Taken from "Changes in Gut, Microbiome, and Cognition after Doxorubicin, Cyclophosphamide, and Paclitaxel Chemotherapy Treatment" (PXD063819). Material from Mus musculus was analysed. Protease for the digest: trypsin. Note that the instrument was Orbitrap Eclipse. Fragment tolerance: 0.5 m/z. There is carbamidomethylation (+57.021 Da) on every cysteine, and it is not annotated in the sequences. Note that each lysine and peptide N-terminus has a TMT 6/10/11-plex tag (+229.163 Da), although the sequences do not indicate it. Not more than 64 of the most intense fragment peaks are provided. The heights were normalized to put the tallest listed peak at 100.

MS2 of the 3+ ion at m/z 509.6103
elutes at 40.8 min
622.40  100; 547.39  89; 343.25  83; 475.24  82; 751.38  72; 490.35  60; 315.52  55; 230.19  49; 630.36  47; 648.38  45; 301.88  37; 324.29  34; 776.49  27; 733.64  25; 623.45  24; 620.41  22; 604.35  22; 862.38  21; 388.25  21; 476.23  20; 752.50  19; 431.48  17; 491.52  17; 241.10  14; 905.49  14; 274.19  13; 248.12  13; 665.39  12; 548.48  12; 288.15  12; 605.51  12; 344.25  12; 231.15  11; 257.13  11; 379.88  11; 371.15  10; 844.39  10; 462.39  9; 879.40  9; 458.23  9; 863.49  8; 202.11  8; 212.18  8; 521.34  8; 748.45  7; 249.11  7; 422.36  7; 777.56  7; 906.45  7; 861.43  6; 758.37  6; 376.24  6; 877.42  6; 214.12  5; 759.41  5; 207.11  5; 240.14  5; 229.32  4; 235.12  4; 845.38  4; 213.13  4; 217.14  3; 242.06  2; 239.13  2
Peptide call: IFGTQEFSNVR [99%]
Mods: only the fixed ones | Elemental formula: C66[13C]4H108N17[15N]O20 | Calculated mass: 1525.8092 Da | Bonds covered: 9 of 10 | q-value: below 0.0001 | Neutral mass: 1525.809 Da | Residues the ladder does not order: V10-R11
Fragment ions: y5 (622.40), b3 (547.39), b1 (343.25), y4 (475.24), y6 (751.38), b2 (490.35), b4-H2O (630.36), b4 (648.38), b5 (776.49), y5 isotope (623.45), a4 (620.41), y5-H2O (604.35), y7-NH3 (862.38), y3 (388.25), y4 isotope (476.23), y6 isotope (752.50), b2 isotope (491.52), b6 (905.49), y2 (274.19), b3 isotope (548.48), y5-H2O isotope (605.51), y2-NH3 (257.13), b5-H2O 2+ (379.88), a2 (462.39), y7 (879.40), y4-NH3 (458.23), y7-NH3 isotope (863.49), b5 isotope (777.56), b6 isotope (906.45), y7-H2O (861.43), y6 2+ (376.24)